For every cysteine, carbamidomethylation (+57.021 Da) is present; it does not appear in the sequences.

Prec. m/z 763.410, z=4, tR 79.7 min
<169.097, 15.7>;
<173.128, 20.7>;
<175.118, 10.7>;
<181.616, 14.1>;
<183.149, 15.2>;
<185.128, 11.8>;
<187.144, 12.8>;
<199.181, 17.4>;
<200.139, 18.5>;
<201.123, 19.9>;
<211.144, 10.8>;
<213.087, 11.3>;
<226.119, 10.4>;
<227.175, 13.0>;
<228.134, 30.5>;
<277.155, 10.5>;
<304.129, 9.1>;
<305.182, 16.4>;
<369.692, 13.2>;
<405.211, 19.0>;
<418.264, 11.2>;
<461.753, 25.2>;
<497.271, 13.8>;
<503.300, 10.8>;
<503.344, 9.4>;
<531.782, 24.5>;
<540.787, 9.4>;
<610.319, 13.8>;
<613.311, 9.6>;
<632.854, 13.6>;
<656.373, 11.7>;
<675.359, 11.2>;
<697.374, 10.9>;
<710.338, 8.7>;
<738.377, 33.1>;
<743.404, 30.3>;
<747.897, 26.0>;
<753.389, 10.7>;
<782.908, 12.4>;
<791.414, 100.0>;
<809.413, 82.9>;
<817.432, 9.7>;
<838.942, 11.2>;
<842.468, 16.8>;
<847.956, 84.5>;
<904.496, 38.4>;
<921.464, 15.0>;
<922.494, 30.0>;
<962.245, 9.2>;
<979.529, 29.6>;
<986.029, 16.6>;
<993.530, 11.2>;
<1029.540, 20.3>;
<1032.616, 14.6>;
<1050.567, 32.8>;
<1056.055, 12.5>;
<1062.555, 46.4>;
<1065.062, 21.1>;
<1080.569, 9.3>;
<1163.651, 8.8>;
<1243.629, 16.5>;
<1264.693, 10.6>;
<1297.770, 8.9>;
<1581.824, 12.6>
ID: VPNEGLQAIASYLLSTETLAHVSTHLGTK 0.70 or PVNEGLQAIASYLLSTETLAHVSTHLGTK 0.25
Precursor neutral mass: 3049.611 Da
Ion assignments (top candidate):
791.414 y15++
847.956 y16++
809.413 b8
1062.555 b11-H2O
904.496 y17++
738.377 b7
1050.567 y10
743.404 y7
922.494 b9
979.529 y9
747.897 y14++
1065.062 y20++
1029.540 y19++
201.123 y4-NH3++
199.181 int LL-CO
842.468 y8
986.029 y18++
1243.629 b12
305.182 y3
610.319 b6
632.854 y12++
227.175 int LL
1581.824 y15
1056.055 y20-H2O++
782.908 y15-NH3++
185.128 int AI
656.373 y6
993.530 b10
418.264 y4
697.374 y13++
1264.693 y12
277.155 int YL
1080.569 b11
1163.651 y11

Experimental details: The sample was taken from Drosophila melanogaster. Sample details: material: ovary; genotype: transgenic Zucchini-TurboID; treatment: bait: Zucchini-TurboID; extract: streptavidin-enriched biotinylated peptides. The proteins had been digested by trypsin. Which instrument and fragmentation? Orbitrap Eclipse and HCD.